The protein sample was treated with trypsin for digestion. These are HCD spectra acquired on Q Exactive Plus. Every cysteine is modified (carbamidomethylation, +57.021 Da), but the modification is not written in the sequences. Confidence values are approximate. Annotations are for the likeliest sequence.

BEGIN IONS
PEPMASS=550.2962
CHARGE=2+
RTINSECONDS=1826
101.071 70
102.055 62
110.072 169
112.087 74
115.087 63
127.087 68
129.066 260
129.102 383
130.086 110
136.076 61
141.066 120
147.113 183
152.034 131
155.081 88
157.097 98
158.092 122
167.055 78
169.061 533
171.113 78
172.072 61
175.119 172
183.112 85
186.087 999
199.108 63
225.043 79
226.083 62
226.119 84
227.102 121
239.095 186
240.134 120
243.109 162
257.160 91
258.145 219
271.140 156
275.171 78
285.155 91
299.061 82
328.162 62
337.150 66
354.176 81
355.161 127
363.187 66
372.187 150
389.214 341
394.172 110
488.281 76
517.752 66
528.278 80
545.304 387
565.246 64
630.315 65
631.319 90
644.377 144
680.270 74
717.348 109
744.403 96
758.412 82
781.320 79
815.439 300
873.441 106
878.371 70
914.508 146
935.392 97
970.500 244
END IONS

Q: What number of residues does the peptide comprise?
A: A total of 11 residues.

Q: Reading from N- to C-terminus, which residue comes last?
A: K, lysine.

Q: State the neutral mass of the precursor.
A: 1098.578 Da. Working: subtract the proton mass 1.00728 from the m/z, then multiply by 2.

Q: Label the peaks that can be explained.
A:
mz,ion
147.113,y1 +K
275.171,y2 +Q
389.214,y3 +N
488.281,y4 +V
545.304,y5 +G
644.377,y6 +V
758.412,y7 +N
815.439,y8 +G
914.508,y9 +V
186.087,b2 +GQ
285.155,b3 +V
129.102,y1-H2O
130.086,y1-NH3
258.145,y2-NH3
372.187,y3-NH3
528.278,y5-NH3
169.061,b2-NH3
158.092,a2
257.160,a3
157.097,int(VG)
172.072,int(GN)
243.109,int(NQ)
271.140,int(VGN)
328.162,int(GNVG)
101.071,immonium Q

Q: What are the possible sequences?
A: GQVGNVGVNQK
Probability: 0.99

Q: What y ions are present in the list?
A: y1, y2, y3, y4, y5, y6, y7, y8 and y9.

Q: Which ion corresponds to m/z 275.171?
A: The peak at m/z 275.171 is assigned to y2, which represents the last 2 residues (QK), charge 1+.